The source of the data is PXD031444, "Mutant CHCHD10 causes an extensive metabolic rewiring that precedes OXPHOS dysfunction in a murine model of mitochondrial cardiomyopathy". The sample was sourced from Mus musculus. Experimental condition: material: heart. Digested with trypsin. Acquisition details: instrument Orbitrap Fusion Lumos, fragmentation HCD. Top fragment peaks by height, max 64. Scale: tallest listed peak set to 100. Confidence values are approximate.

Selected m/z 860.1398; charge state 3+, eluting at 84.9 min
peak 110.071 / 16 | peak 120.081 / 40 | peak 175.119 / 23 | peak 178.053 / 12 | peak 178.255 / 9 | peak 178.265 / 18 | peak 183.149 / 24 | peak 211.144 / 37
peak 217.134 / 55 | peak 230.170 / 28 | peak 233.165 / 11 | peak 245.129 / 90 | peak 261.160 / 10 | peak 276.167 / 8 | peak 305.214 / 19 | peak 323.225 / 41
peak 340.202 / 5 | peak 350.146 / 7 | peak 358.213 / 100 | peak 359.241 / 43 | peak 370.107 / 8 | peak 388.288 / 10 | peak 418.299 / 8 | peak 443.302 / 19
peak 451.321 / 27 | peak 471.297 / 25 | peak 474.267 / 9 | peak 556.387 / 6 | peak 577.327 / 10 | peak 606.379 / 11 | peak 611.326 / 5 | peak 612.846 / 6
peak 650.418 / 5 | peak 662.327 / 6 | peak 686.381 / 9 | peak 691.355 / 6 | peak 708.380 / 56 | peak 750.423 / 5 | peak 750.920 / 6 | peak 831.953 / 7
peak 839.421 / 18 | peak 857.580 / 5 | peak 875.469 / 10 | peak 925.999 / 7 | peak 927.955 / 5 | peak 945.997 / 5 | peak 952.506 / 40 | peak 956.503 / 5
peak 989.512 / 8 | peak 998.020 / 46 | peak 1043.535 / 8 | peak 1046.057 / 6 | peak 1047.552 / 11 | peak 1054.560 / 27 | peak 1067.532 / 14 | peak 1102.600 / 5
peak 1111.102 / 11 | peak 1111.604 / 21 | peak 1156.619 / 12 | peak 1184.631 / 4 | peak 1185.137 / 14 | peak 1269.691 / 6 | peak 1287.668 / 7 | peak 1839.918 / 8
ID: IPFLLSGTSYK[TMTpro]DLMPHDLAR, 99%
PTMs: a TMTpro tag on K11
Formula: C112[13C]7H189N27[15N]2O32S
Precursor mass error: +1.0 ppm
Intensity explained: 74%
Bonds covered: 16 of 19
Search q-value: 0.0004
Fragment annotation: 175.119 -> y1, 359.241 -> y3, 474.267 -> y4, 611.326 -> y5, 708.380 -> y6, 839.421 -> y7, 952.506 -> y8, 1067.532 -> y9, 750.423 -> y10++, 831.953 -> y11++, 875.469 -> y12++, 925.999 -> y13++, 998.020 -> y15++, 1054.560 -> y16++, 1111.102 -> y17++, 1184.631 -> y18++, 211.144 -> b2, 358.213 -> b3, 471.297 -> b4, 691.355 -> y6-NH3, 945.997 -> y14-NH3++, 989.512 -> y15-NH3++, 1046.057 -> y16-NH3++, 1102.600 -> y17-NH3++, 340.202 -> b3-H2O, 183.149 -> a2, 443.302 -> a4, 217.134 -> PF-CO internal, 233.165 -> FL-CO internal, 245.129 -> PF internal, 261.160 -> FL internal, 350.146 -> PHD internal, 110.071 -> imm H, 120.081 -> imm F, 305.214 -> intact tag, 750.920 -> y10++ isotope, 1111.604 -> y17++ isotope